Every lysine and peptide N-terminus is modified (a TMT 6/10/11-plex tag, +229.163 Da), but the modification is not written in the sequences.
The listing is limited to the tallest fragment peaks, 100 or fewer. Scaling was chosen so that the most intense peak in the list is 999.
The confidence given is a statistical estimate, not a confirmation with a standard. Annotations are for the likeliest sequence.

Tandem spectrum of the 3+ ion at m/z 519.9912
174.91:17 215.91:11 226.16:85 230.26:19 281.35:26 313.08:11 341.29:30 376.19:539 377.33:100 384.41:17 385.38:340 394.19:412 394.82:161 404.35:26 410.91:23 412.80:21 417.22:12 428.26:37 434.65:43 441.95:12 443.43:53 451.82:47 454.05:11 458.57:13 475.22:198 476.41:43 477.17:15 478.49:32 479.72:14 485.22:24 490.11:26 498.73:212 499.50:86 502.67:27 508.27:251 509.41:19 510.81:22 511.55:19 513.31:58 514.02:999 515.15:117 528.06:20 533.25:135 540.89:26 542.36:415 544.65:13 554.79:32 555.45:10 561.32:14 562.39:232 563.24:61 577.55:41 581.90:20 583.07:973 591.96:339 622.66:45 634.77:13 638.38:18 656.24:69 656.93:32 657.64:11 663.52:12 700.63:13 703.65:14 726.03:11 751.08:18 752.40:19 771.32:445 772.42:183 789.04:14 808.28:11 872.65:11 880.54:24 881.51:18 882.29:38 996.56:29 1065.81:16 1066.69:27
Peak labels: 376.19 (y1 +K); 475.22 (y2 +V); 562.39 (y3 +S); 394.19 (y5++ +PQ); 451.82 (y6++ +D); 656.24 (b4); 771.32 (b5 +D); 434.65 (b6++ +P); 996.56 (b7 +Q); 498.73 (b7++); 542.36 (b8++ +S); 591.96 (b9++ +V); 533.25 (b8-H2O++); 583.07 (b9-H2O++); 514.02 (prec-H2O+++); 377.33 (y1 iso1); 476.41 (y2 iso1); 563.24 (y3 iso1); 772.42 (b5 iso1)
Peptide: IVLTDPQSVK, probability 99%
PTMs: only the fixed ones | Molecular formula: C65[13C]8H126N14[15N]2O20 | Intensity explained: 72% | Bond coverage: 6 of 9 | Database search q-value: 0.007 | Taxon: Homo sapiens | Precursor neutral mass: 1556.952 Da

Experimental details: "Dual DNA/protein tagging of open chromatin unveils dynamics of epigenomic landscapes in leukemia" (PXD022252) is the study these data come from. The sample under study is from Homo sapiens. Biotin-labelled nuclear lysates enriched on streptavidin beads, on-bead LysC/trypsin digestion, TMT labelling, pooling, basic reversed-phase fractionation into 24 fractions; nanoLC on Accucore C18, Orbitrap Fusion with SPS-MS3 TMT quantification. Digestion protease: trypsin. How were the spectra acquired? On LTQ Orbitrap, using CID. Expect fragment mass errors of up to 0.5 m/z.